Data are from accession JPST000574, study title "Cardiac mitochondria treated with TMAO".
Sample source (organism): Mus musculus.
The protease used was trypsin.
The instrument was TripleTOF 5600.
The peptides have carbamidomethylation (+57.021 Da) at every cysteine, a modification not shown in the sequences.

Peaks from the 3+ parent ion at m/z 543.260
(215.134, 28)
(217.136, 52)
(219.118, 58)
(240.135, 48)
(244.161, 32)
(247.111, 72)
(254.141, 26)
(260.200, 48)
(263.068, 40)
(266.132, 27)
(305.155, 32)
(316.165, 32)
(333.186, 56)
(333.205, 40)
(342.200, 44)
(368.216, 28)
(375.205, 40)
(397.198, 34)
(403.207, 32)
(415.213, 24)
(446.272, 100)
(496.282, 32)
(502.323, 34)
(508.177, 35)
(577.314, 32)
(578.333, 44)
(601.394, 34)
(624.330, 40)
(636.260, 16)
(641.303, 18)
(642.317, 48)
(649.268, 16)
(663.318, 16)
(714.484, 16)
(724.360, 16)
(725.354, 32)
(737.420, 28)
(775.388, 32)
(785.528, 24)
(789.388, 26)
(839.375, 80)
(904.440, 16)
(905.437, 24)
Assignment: M[Oxidation]VGVPAAFDM[Oxidation]MLTGR - probable
Modified residues: oxidation on M1 and oxidation on M10; Molecular formula: C69H114N18O21S3; Measured neutral mass: 1626.758 Da
Peaks accounted for: y3 (333.186), y4 (446.272), y5 (577.314), y6 (724.360), y7 (839.375), b2 (247.111), b4 (403.207), b7 (642.317), b8 (789.388), b9 (904.440), y3-NH3 (316.165), y4-NH3(2+) (215.134), y7-CH4SO (775.388), b3-CH4SO (240.135), b7-CH4SO (578.333), b7-H2O (624.330), a2 (219.118), a4 (375.205), internal DM[Oxidation] (263.068), internal PAAFDM[Oxidation] (649.268)